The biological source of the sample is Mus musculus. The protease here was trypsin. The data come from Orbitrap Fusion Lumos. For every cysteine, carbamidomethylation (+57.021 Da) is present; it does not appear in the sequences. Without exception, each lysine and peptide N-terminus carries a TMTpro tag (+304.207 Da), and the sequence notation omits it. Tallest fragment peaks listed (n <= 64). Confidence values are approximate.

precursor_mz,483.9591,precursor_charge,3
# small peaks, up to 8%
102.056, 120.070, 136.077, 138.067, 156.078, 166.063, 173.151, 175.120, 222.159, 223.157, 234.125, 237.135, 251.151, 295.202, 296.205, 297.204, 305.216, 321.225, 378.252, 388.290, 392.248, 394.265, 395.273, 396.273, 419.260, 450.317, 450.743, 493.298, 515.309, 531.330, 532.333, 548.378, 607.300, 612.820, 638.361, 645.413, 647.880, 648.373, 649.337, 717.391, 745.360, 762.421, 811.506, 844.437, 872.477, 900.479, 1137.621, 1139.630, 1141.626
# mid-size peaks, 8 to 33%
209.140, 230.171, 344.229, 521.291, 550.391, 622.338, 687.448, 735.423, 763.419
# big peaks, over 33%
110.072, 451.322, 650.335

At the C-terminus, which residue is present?
Residue: lysine (K).

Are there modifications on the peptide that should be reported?
No, none to report.

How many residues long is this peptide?
Residues: 7.

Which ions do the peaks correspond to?
451.322 (y1 +K); 550.391 (y2 +V); 687.448 (y3 +H); 344.229 (y3++); 392.248 (b1 +S); 521.291 (b2 +E); 650.335 (b3 +E); 763.419 (b4 +I); 900.479 (b5 +H); 450.743 (b5++); 493.298 (a2); 622.338 (a3); 735.423 (a4); 209.140 (internal HV-CO); 223.157 (internal IH-CO); 237.135 (internal HV); 251.151 (internal IH); 102.056 (imm. E); 110.072 (imm. H); 305.216 (tag ion)

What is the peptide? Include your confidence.
SEEIHVK
Assignment confidence: secure
Also possible: none

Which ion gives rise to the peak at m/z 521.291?
That peak, m/z 521.291, is b2: the first 2 residues (SE), charge 1+.

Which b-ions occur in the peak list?
b1, b2, b3, b4 and b5.

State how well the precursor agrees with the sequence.
The calculated m/z equals 483.9568; accordingly, the error equals +4.9 ppm.